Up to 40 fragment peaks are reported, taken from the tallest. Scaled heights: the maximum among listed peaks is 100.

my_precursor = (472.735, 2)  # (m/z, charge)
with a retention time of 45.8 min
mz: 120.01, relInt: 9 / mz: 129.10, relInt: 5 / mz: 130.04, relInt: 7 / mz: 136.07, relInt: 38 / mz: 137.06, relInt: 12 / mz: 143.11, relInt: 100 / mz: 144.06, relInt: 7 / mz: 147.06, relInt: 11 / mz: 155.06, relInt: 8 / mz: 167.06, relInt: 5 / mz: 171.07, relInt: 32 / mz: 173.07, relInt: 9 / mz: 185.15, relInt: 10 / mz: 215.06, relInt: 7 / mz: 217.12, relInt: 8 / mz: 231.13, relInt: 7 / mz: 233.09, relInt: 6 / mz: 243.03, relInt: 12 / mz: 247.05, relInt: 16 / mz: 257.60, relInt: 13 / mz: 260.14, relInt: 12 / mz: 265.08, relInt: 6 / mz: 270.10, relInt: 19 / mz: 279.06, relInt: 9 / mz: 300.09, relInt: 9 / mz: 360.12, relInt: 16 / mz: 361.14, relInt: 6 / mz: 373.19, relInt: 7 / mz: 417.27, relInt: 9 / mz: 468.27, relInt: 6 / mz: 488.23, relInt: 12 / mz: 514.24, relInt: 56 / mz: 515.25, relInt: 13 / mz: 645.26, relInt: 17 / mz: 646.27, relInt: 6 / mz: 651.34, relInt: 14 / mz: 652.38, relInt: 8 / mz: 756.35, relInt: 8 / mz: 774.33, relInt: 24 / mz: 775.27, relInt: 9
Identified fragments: imm F (120.01), a2 (143.11), y1 (155.06), b2 (171.07), y4++ (257.60), y2 (270.10), b3 (300.09), y3 (417.27), y4 (514.24), y4 iso1 (515.25), y5 (645.26), y5 iso1 (646.27), y6-H2O (756.35), y6 (774.33), y6 iso1 (775.27)
Sequences that fit:
1. GLEMPFDK[+8.0142] (prob. 99%)
Modified residues: a heavy SILAC label on K8 | Chemical formula: C36[13C]6H65N7[15N]2O13S | Calculated monoisotopic mass: 943.4565 Da | Bond coverage: 6 of 7 | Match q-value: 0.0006 | Source protein: Trehalose synthase complex regulatory subunit TSL1 (TSL1, P38427) | Taxon: Saccharomyces cerevisiae | Observed mass: 943.455 Da

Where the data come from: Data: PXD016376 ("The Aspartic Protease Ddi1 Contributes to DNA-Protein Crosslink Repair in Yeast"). Species of origin: Saccharomyces cerevisiae. Chromatin pellets in 8 M urea, reduced/alkylated, Benzonase plus LysC then trypsin digestion, C18 desalting; 50 cm C18 nano-LC (nLC1000) on Orbitrap Fusion, HCD/EThcD fragmentation, ion-trap MS/MS, SILAC quantification. The sample: material: chromatin fraction. enzyme=trypsin. Recorded with HCD fragmentation (instrument: Orbitrap Fusion). Fragment masses are of low resolution, good to about 0.5 m/z.